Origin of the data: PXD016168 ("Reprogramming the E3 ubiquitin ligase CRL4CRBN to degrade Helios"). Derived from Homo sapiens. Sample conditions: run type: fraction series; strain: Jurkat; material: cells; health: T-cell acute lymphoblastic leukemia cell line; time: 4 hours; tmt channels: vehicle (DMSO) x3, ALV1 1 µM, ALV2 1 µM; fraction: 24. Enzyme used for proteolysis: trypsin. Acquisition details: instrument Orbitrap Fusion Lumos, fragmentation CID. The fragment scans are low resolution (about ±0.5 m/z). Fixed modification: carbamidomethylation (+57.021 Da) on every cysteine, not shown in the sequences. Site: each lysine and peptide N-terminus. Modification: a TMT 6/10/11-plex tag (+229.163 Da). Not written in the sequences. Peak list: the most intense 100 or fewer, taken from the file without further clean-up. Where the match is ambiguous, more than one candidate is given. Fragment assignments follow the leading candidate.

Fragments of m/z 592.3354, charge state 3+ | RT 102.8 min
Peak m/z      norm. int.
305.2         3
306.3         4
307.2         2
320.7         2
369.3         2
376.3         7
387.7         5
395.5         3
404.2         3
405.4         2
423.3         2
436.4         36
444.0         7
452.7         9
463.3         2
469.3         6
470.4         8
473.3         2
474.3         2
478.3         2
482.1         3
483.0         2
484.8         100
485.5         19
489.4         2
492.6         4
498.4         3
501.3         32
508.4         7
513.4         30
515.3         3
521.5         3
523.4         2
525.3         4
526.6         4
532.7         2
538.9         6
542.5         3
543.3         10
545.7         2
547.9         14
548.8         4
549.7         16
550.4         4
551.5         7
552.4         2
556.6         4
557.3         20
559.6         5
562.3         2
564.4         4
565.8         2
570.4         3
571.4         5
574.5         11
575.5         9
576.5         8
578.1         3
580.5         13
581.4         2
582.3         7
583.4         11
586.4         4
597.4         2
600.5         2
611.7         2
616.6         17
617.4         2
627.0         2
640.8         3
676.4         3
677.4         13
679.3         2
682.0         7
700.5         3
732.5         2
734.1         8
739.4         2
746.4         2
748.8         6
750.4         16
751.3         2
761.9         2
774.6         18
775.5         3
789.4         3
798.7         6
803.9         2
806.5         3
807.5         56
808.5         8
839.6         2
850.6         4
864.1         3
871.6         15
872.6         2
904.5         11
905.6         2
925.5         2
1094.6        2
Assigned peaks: 376.3 -> y1 +K, 523.4 -> y2 +F, 580.5 -> y3 +G, 677.4 -> y4 +P, 774.6 -> y5 +P, 871.6 -> y6 +P, 436.4 -> y6^2, 484.8 -> y7^2 +P, 513.4 -> y8^2 +G, 478.3 -> b2 +FT, 750.4 -> b5 +NSA, 807.5 -> b6 +G, 904.5 -> b7 +P, 452.7 -> b7^2, 501.3 -> b8^2 +P, 549.7 -> b9^2 +P, 583.4 -> y10-18^2, 564.4 -> a3, 581.4 -> y3 13C, 751.3 -> b5 13C, 775.5 -> y5 13C, 808.5 -> b6 13C, 872.6 -> y6 13C, 905.6 -> b7 13C
Peptide call: FTNSAGPPPPGFK (0.99)
Formula: C78[13C]8H129N17[15N]2O21; Theoretical neutral mass: 1773.9820 Da; Precursor error: +1.4 ppm; Matched intensity: 55%; Protein's organism: Homo sapiens; Order taken from the database: F1-T2, N3-A5